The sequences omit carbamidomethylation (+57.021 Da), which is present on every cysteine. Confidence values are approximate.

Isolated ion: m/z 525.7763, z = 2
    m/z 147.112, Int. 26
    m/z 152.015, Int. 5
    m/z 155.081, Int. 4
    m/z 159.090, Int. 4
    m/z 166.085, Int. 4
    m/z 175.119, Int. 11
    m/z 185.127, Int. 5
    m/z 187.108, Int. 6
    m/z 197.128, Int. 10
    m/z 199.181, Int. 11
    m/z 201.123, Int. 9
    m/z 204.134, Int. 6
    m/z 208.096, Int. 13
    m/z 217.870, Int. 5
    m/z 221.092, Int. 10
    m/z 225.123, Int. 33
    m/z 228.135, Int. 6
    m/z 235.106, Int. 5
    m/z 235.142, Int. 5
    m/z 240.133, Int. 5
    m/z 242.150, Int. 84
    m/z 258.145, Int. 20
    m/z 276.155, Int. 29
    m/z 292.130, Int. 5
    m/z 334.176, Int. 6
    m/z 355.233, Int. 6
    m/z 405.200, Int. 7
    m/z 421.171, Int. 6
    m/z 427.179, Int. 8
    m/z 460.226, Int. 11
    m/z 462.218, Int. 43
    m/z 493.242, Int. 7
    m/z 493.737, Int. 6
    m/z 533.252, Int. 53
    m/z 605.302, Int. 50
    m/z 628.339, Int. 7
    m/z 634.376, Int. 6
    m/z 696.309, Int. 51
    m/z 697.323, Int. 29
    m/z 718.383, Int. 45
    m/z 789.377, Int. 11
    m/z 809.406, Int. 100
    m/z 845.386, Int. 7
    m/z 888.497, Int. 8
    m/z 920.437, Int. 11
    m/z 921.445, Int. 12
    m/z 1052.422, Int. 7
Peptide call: LQLYAGEEK 99%
Molecular formula: C47H75N11O16
Monoisotopic mass: 1049.5393 Da
Mass error: -1.2 ppm
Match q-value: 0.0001
From protein: Uncharacterized protein (B9G79_06090, A0A1Z3N6U2)
Residues: 158-166
Taxon: Bdellovibrio bacteriovorus
Measured neutral mass: 1049.538 Da
Order not shown by the fragments: L1-Q2
Assignments:
147.11	y1
225.12	b2-NH3
235.11	int YA
242.15	b2
258.15	y2-H2O
276.16	y2
292.13	int YAG
355.23	b3
405.20	y3
421.17	int YAGE
460.23	y8-H2O^2+
462.22	y4
533.25	y5
628.34	b6-H2O
696.31	y6
809.41	y7
920.44	y8-NH3
921.45	y8-NH3 isotope

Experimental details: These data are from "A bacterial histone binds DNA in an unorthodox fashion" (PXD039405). Sample conditions: organism: Bdellovibrio bacteriovorus; material: cells; extract: whole cell extract; method: Q Exactive, HCD, 120 min gradient. Enzymatic digestion was performed using trypsin. Fragmentation = HCD.